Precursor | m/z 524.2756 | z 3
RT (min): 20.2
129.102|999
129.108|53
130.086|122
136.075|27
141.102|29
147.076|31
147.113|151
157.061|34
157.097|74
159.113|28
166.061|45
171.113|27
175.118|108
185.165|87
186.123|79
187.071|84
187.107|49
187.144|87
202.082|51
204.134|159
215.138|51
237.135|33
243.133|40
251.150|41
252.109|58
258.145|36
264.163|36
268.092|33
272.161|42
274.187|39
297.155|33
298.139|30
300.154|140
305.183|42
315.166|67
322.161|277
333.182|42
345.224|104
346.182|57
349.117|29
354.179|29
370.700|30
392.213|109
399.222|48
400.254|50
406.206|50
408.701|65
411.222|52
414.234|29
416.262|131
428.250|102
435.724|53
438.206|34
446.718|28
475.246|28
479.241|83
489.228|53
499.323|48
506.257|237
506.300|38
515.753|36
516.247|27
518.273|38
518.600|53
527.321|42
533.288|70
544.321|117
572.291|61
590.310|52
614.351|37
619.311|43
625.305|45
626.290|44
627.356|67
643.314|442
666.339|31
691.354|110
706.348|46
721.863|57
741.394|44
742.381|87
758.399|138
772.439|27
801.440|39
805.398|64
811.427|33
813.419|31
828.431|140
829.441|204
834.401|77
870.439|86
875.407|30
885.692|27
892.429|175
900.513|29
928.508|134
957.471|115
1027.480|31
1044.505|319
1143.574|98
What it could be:
  KGEIVSSGAVHNSTGK (secure, 99%)
Calculated mass: 1569.8111 Da
Bonds covered: 15 of 15
Protein match: GYF domain-containing protein (AXG93_1962s1710, A0A176WEG7)
Taxon: Marchantia polymorpha
Neutral mass: 1569.805 Da
Order taken from the database: none
Peaks accounted for: y1-18 129.102 | y1-17 130.086 | y1 147.113 | internal AV 171.113 | b2 186.123 | internal GE 187.071 | y2-17 187.107 | internal NS 202.082 | y2 204.134 | internal EI-28 215.138 | internal VH 237.135 | internal EI 243.133 | internal HN 252.109 | b5(2+) 264.163 | b3-18 297.155 | b3-17 298.139 | internal GEI 300.154 | y3 305.183 | b3 315.166 | y6(2+) 322.161 | b8-18(2+) 370.700 | y4 392.213 | internal GEIV 399.222 | a4 400.254 | b4-17 411.222 | b4 428.250 | y9(2+) 435.724 | internal VHNS 438.206 | y10(2+) 479.241 | y5-17 489.228 | a5 499.323 | y5 506.257 | parent-18(3+) 518.273 | parent-17(3+) 518.600 | b5 527.321 | b11(2+) 533.288 | y12(2+) 572.291 | b12(2+) 590.310 | b6 614.351 | y6-18 625.305 | y6-17 626.290 | y6 643.314 | y15(2+) 721.863 | y7 742.381 | b8 758.399 | a9 801.440 | b9-18 811.427 | y8 813.419 | b9 829.441 | y9 870.439 | a10 900.513 | b10 928.508 | y10 957.471 | y11-17 1027.480 | y11 1044.505 | y12 1143.574

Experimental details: The origin of the sample is Marchantia polymorpha. Cleaved with trypsin. Acquired on Orbitrap Exploris 480 with HCD.